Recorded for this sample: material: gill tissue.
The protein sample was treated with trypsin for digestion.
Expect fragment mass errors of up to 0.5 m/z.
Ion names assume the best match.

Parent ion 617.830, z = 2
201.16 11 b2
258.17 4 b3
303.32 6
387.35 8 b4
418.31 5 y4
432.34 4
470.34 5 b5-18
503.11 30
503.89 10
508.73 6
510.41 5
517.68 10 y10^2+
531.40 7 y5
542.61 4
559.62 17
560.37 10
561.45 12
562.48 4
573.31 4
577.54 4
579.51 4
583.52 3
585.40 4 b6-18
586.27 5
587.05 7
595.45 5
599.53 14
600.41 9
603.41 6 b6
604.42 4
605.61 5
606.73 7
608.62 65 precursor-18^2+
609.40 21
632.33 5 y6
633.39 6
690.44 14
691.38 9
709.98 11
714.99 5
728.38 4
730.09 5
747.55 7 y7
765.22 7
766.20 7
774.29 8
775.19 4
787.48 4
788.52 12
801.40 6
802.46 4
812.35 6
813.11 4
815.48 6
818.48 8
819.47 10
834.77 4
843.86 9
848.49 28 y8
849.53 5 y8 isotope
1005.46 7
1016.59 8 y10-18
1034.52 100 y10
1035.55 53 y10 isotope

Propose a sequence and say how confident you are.
TVGETDTLGTIK (confidence 99%)

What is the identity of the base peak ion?
m/z 1034.52 is assigned as y10, that is, the last 10 residues (GETDTLGTIK), charge 1+.

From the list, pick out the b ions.
b2, b3, b4 and b6.

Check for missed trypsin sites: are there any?
No missed sites.